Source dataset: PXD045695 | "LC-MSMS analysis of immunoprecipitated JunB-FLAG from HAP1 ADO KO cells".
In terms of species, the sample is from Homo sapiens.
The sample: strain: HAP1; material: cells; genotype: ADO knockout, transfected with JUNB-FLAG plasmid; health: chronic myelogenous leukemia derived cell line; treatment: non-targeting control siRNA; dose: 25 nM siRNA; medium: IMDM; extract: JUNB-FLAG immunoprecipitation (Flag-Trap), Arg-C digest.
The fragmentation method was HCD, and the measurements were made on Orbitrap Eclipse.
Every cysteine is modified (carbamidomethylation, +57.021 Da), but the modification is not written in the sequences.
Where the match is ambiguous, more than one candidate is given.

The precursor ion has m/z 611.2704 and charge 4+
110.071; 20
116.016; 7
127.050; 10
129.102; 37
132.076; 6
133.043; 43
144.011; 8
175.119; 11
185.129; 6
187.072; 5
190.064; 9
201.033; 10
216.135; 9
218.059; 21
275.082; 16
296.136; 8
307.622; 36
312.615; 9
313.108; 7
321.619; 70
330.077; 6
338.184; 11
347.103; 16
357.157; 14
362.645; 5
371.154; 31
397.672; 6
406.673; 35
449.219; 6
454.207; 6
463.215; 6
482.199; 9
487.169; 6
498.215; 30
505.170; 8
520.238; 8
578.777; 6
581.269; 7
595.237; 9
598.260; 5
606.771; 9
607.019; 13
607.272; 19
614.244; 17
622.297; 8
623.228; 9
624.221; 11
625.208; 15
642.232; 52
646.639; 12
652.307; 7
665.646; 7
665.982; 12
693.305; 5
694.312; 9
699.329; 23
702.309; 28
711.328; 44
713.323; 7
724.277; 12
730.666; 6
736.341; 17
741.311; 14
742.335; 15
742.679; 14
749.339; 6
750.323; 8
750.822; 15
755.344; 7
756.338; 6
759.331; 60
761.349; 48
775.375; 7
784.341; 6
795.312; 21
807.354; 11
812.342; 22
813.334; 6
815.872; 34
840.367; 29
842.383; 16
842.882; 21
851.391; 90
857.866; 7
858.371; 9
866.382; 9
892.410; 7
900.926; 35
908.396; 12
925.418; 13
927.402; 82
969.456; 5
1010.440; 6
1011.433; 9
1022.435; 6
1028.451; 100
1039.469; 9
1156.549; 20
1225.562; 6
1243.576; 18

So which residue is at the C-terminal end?
R (arginine).

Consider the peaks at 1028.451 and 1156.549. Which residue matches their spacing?
Gap of 128.098 observed, consistent with residue mass 128.095 for lysine (K).

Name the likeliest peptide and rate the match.
CGETGHVAINCSKTSEVNCYR
Est. probability: 99%
Close rivals: nothing close

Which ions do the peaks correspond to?
y1+ 175.119 | y2+ 338.184 | y3+ 498.215 | y5+ 711.328 | y6+ 840.367 | y7+ 927.402 | y8+ 1028.451 | y9+ 1156.549 | y9++ 578.777 | y10+ 1243.576 | y10++ 622.297 | y11++ 702.309 | y12++ 759.331 | y13++ 815.872 | y14++ 851.391 | y15++ 900.926 | y16++ 969.456 | y16+++ 646.639 | y17+++ 665.646 | y18+++ 699.329 | y20+++ 761.349 | b2+ 218.059 | b3+ 347.103 | b5+ 505.170 | b6+ 642.232 | b6++ 321.619 | b7++ 371.154 | b8+ 812.342 | b8++ 406.673 | b9+ 925.418 | b9++ 463.215 | b10+ 1039.469 | b10++ 520.238 | b16++ 866.382 | y4-NH3+ 595.237 | y8-H2O+ 1010.440 | y8-NH3+ 1011.433 | y10-H2O+ 1225.562 | y11-H2O++ 693.305 | y12-H2O++ 750.323 | y12-NH3++ 750.822 | y13-NH3++ 807.354 | y14-H2O++ 842.383 | y14-NH3++ 842.882 | y15-NH3++ 892.410 | b6-H2O+ 624.221 | b6-H2O++ 312.615 | b8-H2O++ 397.672 | b9-H2O++ 454.207 | b10-NH3+ 1022.435 | b14-H2O++ 749.339 | b16-NH3++ 857.866 | a1+ 133.043 | a2+ 190.064 | a8+ 784.341 | precursor-H2O++++ 606.771 | precursor-NH3++++ 607.019 | int. AI 185.129 | int. GE 187.072 | int. SK 216.135 | int. NC 275.082 | int. TGH 296.136 | H immonium 110.071 | precursor-NH3++++ isotope 607.272 | y17+++ isotope 665.982 | b16-NH3++ isotope 858.371

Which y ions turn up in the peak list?
y1, y2, y3, y5, y6, y7, y8, y9, y10, y11, y12, y13, y14, y15, y16, y17, y18 and y20.